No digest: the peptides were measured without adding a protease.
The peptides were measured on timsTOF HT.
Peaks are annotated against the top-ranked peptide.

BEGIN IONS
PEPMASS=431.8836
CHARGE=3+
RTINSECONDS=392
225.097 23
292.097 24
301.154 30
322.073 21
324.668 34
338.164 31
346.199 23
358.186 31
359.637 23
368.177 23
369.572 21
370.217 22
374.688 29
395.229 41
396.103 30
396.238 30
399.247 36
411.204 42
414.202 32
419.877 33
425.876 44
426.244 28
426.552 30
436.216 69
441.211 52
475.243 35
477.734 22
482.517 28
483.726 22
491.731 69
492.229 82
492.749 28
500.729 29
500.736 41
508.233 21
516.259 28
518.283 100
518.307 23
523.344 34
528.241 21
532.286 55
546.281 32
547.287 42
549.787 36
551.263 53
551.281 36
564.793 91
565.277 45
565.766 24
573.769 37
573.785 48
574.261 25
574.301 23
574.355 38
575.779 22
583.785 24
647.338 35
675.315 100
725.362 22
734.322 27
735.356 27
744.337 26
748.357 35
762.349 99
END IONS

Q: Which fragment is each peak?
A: 518.28 -> a6, 675.32 -> b7, 762.35 -> b8, 492.23 -> b10-NH3^2, 491.73 -> b10-H2O^2, 532.29 -> y4, 441.21 -> b9-H2O^2, 573.79 -> y11^2, 565.28 -> y11-NH3^2, 425.88 -> precursor-H2O^3, 500.74 -> b10^2, 395.23 -> y3, 475.24 -> b5, 748.36 -> y6, 546.28 -> b6, 338.16 -> b7^2, 301.15 -> y5-H2O^2, 374.69 -> y6^2, 744.34 -> b8-H2O, 574.26 -> b11^2

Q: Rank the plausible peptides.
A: {"FGRGGAESHTFK": "firm, 99%"}

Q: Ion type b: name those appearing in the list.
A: b5, b6, b7, b8, b10 and b11.